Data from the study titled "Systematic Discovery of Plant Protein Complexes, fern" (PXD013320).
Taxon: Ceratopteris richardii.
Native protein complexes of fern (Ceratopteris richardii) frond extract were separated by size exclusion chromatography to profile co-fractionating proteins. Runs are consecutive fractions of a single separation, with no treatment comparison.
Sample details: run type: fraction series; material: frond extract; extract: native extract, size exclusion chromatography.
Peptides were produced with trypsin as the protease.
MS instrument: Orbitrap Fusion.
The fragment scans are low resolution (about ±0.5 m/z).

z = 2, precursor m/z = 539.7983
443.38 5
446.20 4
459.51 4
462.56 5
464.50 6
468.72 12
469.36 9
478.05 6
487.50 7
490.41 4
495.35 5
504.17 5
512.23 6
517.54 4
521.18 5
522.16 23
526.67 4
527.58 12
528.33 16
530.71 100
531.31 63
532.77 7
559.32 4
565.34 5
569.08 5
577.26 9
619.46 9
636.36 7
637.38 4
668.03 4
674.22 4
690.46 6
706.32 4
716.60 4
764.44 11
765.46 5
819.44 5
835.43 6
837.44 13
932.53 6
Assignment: AATAQATGLFK (99%)
Elemental formula: C48H79N13O15; Theoretical neutral mass: 1077.5819 Da; Mass error: +0.2 ppm; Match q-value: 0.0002; Protein match: acetyl-CoA C-acetyltransferase (KP509_09G040700, A0A8T2TZR1); Taxon: Ceratopteris richardii; Neutral mass: 1077.582 Da
Ions assigned: y5 565.34, y6 636.36, y7 764.44, y8 835.43, y9(2+) 468.72, b5 443.38, b10 932.53, p-H2O(2+) 530.71, y6 13C 637.38, y7 13C 765.46